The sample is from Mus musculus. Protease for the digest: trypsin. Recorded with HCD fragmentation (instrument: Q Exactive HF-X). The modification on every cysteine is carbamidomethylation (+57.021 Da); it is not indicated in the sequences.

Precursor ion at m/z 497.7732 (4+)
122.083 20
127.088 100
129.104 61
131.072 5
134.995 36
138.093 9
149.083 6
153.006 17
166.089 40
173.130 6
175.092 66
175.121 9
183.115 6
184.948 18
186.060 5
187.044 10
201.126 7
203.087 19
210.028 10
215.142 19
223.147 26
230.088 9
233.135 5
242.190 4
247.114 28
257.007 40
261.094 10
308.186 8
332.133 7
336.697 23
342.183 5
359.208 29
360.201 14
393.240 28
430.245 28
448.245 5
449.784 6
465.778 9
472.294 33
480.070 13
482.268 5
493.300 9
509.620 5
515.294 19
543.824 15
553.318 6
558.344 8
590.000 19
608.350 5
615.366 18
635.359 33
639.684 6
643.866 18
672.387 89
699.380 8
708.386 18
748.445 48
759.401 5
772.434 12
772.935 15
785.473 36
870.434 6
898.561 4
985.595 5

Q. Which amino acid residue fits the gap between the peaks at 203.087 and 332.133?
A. Here the gap is 129.046, a match for glutamate (E) with its residue mass of 129.043.

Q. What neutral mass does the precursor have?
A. Multiplying (m/z − 1.00728) by 4 gives a neutral mass of 1987.064 Da.

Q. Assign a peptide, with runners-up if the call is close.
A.
* AMEIKEAETSLLGGKAPSR (fairly confident)

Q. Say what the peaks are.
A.
672.387 y7+
175.092 a2+
785.473 y8+
635.359 y13-NH3++
359.208 y3+
393.240 y8++
430.245 y4+
336.697 y7++
203.087 b2+
515.294 y15+++
643.866 y13++
708.386 y14++
615.366 y6+
772.935 y15++ isotope
543.824 y11++
772.434 y15++
261.094 int ME
493.300 y10++
175.121 y1+
308.186 y6++
558.344 y5+
699.380 y14-H2O++
201.126 int SL
332.133 b3+
183.115 int SL-H2O
173.130 int SL-CO
449.784 y9++
639.684 y18+++
985.595 y10+
608.350 y12++
342.183 y3-NH3+
242.190 int IK
898.561 y9+

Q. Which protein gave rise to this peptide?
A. Nephrocystin-3 (Nphp3, Q7TNH6), residues 1282 to 1300.

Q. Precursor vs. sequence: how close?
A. Theoretical m/z 497.7675; mass error +11.5 ppm.

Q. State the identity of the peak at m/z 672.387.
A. At m/z 672.387 the ion is y7+, which denotes the last 7 residues (GGKAPSR), charge 1+.

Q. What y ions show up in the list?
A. y1, y3, y4, y5, y6, y7, y8, y9, y10, y11, y12, y13, y14, y15 and y18.